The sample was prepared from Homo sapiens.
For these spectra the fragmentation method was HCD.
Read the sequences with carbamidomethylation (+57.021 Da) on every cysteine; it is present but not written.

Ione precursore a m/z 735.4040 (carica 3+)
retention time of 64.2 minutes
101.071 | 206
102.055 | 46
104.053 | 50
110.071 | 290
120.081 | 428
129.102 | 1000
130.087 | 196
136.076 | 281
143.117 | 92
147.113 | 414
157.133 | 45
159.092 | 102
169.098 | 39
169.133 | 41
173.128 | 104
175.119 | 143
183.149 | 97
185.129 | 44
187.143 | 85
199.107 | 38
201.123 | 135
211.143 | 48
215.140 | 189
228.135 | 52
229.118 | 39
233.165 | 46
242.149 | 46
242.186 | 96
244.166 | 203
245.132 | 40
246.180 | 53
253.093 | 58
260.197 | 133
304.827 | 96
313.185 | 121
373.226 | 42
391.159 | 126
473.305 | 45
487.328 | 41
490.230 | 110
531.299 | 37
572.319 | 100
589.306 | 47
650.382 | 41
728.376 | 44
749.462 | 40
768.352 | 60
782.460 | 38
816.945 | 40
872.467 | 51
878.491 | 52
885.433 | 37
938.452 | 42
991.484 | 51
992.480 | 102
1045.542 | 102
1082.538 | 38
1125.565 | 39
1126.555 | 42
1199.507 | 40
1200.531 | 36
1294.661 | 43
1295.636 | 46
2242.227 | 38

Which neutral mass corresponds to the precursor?
Taking the proton mass 1.00728 off the m/z and then multiplying by 3 gives 2203.190 Da.

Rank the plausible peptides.
KMLAQPLKDSDVEVYNIIK [99%]

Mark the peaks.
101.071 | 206 Q immonium
102.055 | 46 E immonium
104.053 | 50 M immonium
110.071 | 290 ?
120.081 | 428 ?
129.102 | 1000 y1-H2O
130.087 | 196 y1-NH3
136.076 | 281 Y immonium
143.117 | 92 ?
147.113 | 414 y1
157.133 | 45 ?
159.092 | 102 ?
169.098 | 39 ?
169.133 | 41 ?
173.128 | 104 ?
175.119 | 143 ?
183.149 | 97 ?
185.129 | 44 ?
187.143 | 85 y3 2+
199.107 | 38 ?
201.123 | 135 ?
211.143 | 48 ?
215.140 | 189 ?
228.135 | 52 ?
229.118 | 39 ?
233.165 | 46 ?
242.149 | 46 ?
242.186 | 96 y2-H2O
244.166 | 203 y4 2+
245.132 | 40 ?
246.180 | 53 ?
253.093 | 58 ?
260.197 | 133 y2
304.827 | 96 ?
313.185 | 121 int LAQ
373.226 | 42 b3
391.159 | 126 ?
473.305 | 45 ?
487.328 | 41 y4
490.230 | 110 ?
531.299 | 37 ?
572.319 | 100 b5
589.306 | 47 ?
650.382 | 41 y5
728.376 | 44 b13 2+
749.462 | 40 y6
768.352 | 60 ?
782.460 | 38 b7
816.945 | 40 y14 2+
872.467 | 51 y15-NH3 2+
878.491 | 52 y7
885.433 | 37 ?
938.452 | 42 ?
991.484 | 51 ?
992.480 | 102 ?
1045.542 | 102 ?
1082.538 | 38 ?
1125.565 | 39 ?
1126.555 | 42 ?
1199.507 | 40 ?
1200.531 | 36 ?
1294.661 | 43 y11
1295.636 | 46 ?
2242.227 | 38 ?

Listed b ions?
b3, b5, b7 and b13.

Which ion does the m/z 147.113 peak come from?
At m/z 147.113 the ion is y1, which denotes the last residue (K), charge 1+.